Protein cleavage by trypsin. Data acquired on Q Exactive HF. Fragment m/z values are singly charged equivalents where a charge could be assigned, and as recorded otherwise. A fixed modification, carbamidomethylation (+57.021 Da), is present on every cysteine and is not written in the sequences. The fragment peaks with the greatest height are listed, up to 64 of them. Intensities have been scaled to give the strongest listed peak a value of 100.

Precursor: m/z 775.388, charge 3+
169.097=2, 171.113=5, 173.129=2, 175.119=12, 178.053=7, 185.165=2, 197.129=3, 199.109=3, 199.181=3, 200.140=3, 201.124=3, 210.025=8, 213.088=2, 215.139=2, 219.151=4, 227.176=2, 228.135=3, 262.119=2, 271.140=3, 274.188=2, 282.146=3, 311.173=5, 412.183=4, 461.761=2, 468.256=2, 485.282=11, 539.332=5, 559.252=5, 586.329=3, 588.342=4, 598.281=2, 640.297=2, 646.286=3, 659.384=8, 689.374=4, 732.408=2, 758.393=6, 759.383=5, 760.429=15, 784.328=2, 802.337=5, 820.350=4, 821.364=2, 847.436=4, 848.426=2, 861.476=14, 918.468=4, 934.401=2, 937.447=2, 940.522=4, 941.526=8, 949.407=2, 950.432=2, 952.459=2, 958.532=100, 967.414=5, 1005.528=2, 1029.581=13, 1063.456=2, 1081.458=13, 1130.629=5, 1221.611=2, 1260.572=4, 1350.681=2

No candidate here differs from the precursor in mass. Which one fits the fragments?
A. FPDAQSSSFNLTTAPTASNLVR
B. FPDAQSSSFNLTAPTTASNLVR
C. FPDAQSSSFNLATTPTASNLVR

B, FPDAQSSSFNLTAPTTASNLVR. Matching the b and y ions to the spectrum gives 12 for A, 14 for B and 12 for C.

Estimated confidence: 99%
Ions assigned: 169.097 = int AP | 171.113 = int PT-CO | 175.119 = y1 | 197.129 = int LT-H2O | 199.109 = int PT | 200.140 = int NL-CO | 213.088 = int PD | 215.139 = int LT | 228.135 = int NL | 262.119 = int FN | 274.188 = y2 | 412.183 = int PDAQ | 559.252 = b5 | 588.342 = y5 | 646.286 = b6 | 659.384 = y6 | 760.429 = y7 | 802.337 = b8-H2O | 820.350 = b8 | 861.476 = y8 | 940.522 = y9-H2O | 949.407 = b9-H2O | 958.532 = y9 | 967.414 = b9 | 1029.581 = y10 | 1063.456 = b10-H2O | 1081.458 = b10 | 1130.629 = y11